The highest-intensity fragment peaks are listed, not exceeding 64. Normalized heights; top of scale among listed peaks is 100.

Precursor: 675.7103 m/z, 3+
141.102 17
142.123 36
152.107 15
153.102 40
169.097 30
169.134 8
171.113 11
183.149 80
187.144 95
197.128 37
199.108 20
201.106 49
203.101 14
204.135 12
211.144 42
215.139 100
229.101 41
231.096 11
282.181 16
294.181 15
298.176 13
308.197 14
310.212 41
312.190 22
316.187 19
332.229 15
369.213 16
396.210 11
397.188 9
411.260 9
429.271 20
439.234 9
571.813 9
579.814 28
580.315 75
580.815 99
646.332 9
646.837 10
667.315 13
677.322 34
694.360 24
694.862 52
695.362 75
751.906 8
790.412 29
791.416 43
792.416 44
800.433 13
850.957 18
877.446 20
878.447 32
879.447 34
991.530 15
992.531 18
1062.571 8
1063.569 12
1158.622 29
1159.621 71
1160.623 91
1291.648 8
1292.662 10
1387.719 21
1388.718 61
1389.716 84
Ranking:
* LTITPIPMPALSPTMEKGK (probable, 90%)
Modified residues: none | Calculated mass: 2024.1050 Da | Explained intensity: 28% | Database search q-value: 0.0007 | Cleavage: one end was not made by the enzyme | Order not fixed by the main ion series: L1-T2, I3-T4, P5-M8, P9-L11, P13-E16, G18-K19
Peak labels: 187.144 = a2+, 197.128 = b2-H2O+, 204.135 = y2+, 215.139 = b2+, 282.181 = int PAL, 294.181 = int ITP-H2O, 298.176 = int LSP, 308.197 = int PIP, 310.212 = b3-H2O+, 312.190 = int ITP, 316.187 = int TIT, 332.229 = y3+, 369.213 = int PALS, 397.188 = int PMPA, 411.260 = b4-H2O+, 429.271 = b4+, 579.814 = y11++, 790.412 = y7+, 877.446 = y8+, 1158.622 = y11+

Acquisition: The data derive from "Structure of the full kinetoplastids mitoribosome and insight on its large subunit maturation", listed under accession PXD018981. The study's record names Leishmania tarentolae and Trypanosoma cruzi cruzi. The digestion used trypsin. Acquisition was done on Q Exactive.